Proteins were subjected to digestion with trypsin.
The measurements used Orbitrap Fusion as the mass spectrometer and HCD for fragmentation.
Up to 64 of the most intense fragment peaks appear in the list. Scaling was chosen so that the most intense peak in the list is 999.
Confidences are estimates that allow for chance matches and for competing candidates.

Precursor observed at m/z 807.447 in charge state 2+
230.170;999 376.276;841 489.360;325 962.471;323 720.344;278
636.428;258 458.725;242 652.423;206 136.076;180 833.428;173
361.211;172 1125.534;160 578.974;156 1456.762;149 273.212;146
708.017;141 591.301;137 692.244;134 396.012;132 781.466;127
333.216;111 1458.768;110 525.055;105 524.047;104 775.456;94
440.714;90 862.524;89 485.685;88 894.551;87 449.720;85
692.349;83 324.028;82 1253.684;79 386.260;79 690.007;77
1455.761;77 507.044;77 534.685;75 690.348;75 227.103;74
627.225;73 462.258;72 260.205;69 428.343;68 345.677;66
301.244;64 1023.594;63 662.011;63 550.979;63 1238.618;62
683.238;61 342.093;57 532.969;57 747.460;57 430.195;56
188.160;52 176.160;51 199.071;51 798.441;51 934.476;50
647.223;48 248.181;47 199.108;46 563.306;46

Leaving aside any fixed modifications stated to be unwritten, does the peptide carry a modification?
Yes. Reportable: a TMT 6/10/11-plex tag on the N-terminus and a TMT 6/10/11-plex tag on K9.

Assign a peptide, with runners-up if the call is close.
[+229.1629]-MTEELEYLK[+229.1629] (confidence 99%)

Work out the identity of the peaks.
whole tag (230.170); y1 (376.276); y2 (489.360); b6 (962.471); b4 (720.344); y3 (652.423); imm. Y (136.076); b5 (833.428); b1 (361.211); b7 (1125.534); b3 (591.301); y4 (781.466); a1 (333.216); y5 (894.551); a4 (692.349); y8 (1253.684); b2 (462.258); y6 (1023.594); b8 (1238.618); precursor-H2O++ (798.441); a6 (934.476); a3 (563.306)

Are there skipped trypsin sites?
No, none.

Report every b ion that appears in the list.
b1, b2, b3, b4, b5, b6, b7 and b8.

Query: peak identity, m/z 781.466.
m/z: 781.466 | Ion: y4 | Description: the last 4 residues (EYLK), charge 1+

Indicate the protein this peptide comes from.
Serine/threonine-protein kinase Genghis Khan (gek, Q9W1B0), residues 784 to 792.